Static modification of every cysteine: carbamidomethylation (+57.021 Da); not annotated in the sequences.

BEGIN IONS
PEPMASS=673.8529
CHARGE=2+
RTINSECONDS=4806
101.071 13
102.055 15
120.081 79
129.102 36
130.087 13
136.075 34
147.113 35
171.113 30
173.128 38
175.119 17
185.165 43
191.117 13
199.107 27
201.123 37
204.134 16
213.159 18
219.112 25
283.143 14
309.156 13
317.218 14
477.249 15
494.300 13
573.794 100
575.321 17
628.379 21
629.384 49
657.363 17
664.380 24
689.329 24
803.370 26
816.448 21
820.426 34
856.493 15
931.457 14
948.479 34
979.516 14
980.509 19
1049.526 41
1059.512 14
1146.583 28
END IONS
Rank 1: LSPTQYYFSLK, 99%
Elemental formula: C65H95N13O18; Precursor neutral mass: 1345.691 Da; Residues whose order the peaks leave open: L1-S2, F8-L10
Matched peaks: 101.071 = imm(Q); 120.081 = imm(F); 129.102 = y(1)-18; 130.087 = y(1)-17; 136.075 = imm(Y); 147.113 = y(1); 171.113 = PT-28 internal; 173.128 = a(2); 199.107 = PT internal; 201.123 = b(2); 494.300 = y(4); 573.794 = y(9)^2; 657.363 = y(5); 820.426 = y(6); 931.457 = y(7)-17; 948.479 = y(7); 1049.526 = y(8); 1146.583 = y(9)

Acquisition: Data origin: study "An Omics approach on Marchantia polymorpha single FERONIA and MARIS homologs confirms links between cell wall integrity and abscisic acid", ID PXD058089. The biological material was derived from Marchantia polymorpha. Experimental condition: run type: fraction series; material: thallus with rhizoids; pooled conditions: Tak-1, Tak-2, Mpfer-1, Mpmri-1; extract: strong cation exchange fractionation; fraction: SCX fraction 7. Protease for the digest: trypsin. Fragment spectra were generated by HCD and measured on Q Exactive Plus.